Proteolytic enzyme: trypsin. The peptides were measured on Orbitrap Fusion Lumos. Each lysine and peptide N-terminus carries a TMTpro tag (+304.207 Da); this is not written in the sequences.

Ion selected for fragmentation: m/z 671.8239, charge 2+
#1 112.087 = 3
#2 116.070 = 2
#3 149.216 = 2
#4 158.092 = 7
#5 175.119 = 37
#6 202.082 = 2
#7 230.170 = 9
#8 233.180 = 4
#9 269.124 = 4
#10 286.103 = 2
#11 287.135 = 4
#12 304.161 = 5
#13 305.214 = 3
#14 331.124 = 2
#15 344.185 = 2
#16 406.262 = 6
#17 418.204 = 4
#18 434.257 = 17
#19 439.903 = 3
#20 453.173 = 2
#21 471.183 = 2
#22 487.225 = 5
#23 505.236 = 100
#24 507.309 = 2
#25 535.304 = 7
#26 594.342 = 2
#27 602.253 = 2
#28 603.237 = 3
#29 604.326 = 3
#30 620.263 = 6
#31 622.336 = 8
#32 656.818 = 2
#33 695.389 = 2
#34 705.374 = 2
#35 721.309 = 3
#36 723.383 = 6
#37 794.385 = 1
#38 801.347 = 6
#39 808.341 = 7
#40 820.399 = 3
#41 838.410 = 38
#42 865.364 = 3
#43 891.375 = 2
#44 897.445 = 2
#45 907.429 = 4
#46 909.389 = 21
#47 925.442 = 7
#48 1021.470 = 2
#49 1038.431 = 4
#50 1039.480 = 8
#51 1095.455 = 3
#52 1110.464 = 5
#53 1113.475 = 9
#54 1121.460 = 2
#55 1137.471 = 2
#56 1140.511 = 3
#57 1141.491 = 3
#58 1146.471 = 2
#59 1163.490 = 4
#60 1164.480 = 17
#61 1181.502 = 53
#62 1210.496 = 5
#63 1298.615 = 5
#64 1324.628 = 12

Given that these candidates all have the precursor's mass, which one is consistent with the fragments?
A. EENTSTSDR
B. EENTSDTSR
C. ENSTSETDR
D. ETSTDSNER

D fits best.

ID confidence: 99%
Identified fragments: {"112.087": "imm(R-NH3)", "158.092": "y1-NH3", "175.119": "y1", "202.082": "int SN", "287.135": "y2-NH3", "304.161": "y2", "305.214": "cleaved tag", "331.124": "int SNE", "406.262": "a1", "418.204": "y3", "434.257": "b1", "487.225": "y4-H2O", "505.236": "y4", "507.309": "a2", "535.304": "b2", "594.342": "a3", "602.253": "y5-H2O", "603.237": "y5-NH3", "604.326": "b3-H2O", "620.263": "y5", "622.336": "b3", "695.389": "a4", "705.374": "b4-H2O", "721.309": "y6", "723.383": "b4", "808.341": "y7", "820.399": "b5-H2O", "838.410": "b5", "891.375": "y8-H2O", "897.445": "a6", "907.429": "b6-H2O", "909.389": "y8", "925.442": "b6", "1021.470": "b7-H2O", "1039.480": "b7"}